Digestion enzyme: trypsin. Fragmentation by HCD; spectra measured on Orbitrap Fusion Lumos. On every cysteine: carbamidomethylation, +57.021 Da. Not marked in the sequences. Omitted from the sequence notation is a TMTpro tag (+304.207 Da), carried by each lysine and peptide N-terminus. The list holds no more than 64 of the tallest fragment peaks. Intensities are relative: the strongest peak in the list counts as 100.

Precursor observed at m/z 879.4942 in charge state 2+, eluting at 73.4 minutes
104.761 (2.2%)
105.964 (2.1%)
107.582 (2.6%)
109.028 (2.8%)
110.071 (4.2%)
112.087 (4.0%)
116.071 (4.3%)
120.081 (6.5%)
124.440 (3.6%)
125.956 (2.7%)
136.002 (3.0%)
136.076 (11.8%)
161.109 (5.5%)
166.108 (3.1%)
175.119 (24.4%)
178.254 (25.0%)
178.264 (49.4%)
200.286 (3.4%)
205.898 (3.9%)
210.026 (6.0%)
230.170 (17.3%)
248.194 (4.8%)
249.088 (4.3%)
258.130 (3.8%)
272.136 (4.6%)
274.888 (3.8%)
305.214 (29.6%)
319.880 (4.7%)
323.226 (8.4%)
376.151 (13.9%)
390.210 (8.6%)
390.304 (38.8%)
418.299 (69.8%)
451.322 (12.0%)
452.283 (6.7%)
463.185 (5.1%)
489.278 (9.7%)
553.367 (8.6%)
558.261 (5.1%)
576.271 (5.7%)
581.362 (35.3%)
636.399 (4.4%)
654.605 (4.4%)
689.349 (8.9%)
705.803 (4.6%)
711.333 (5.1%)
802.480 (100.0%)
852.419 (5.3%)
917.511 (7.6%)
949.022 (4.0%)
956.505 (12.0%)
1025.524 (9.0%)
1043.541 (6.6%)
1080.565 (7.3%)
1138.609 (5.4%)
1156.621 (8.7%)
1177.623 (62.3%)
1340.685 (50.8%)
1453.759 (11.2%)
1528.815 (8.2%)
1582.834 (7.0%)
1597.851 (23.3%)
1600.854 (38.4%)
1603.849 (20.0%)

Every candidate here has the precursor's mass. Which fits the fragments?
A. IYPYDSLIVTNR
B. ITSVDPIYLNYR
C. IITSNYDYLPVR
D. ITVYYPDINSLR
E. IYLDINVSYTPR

IYPYDSLIVTNR, labeled A. Ion matches (b and y): 13 for A, 4 for B, 3 for C, 5 for D and 5 for E.

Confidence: very high, 99%
Identified fragments:
175.12 y1
390.21 y3
489.28 y4
802.48 y7
917.51 y8
1080.57 y9
1177.62 y10
1340.69 y11
418.30 b1
581.36 b2
956.51 b5
1043.54 b6
1156.62 b7
272.14 y2-17
1025.52 b6-18
1138.61 b7-18
390.30 a1
553.37 a2
376.15 PYD internal
463.19 PYDS internal
576.27 PYDSL internal
689.35 PYDSLI internal
112.09 imm. R-17
136.08 imm. Y
305.21 cleaved tag